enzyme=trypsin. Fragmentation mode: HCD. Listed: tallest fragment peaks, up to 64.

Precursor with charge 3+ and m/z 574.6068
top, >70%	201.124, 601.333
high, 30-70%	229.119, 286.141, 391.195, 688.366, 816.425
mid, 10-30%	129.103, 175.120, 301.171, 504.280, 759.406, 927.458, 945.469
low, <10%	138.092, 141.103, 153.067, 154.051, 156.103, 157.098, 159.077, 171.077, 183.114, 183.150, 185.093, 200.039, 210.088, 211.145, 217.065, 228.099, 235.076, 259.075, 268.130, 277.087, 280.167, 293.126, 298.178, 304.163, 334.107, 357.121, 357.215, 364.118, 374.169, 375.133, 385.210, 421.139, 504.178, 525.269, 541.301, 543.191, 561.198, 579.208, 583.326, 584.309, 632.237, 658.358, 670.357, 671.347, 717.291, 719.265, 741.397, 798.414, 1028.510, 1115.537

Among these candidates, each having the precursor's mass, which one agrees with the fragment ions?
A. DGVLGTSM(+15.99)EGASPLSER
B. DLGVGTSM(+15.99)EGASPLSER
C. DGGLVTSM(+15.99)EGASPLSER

The answer is B, DLGVGTSM(+15.99)EGASPLSER.

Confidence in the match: 0.99
Matched peaks:
175.120  y1
304.163  y2
391.195  y3
504.280  y4
601.333  y5
301.171  y5^2
688.366  y6
759.406  y7
816.425  y8
945.469  y9
229.119  b2
286.141  b3
385.210  b4
374.169  y3-NH3
583.326  y5-H2O
584.309  y5-NH3
670.357  y6-H2O
741.397  y7-H2O
798.414  y8-H2O
927.458  y9-H2O
1028.510  y10-CH4SO
1115.537  y11-CH4SO
268.130  b3-H2O
525.269  b6-H2O
201.124  a2
357.215  a4
129.103  GV-CO internal
157.098  GV internal
159.077  GT internal
183.150  PL-CO internal
185.093  SP internal
211.145  PL internal
217.065  SM(+15.99)-H2O internal
235.076  SM(+15.99) internal
259.075  M(+15.99)E-H2O internal
277.087  M(+15.99)E internal
280.167  SPL-H2O internal
298.178  SPL internal
334.107  M(+15.99)EG internal
364.118  SM(+15.99)E internal
421.139  SM(+15.99)EG internal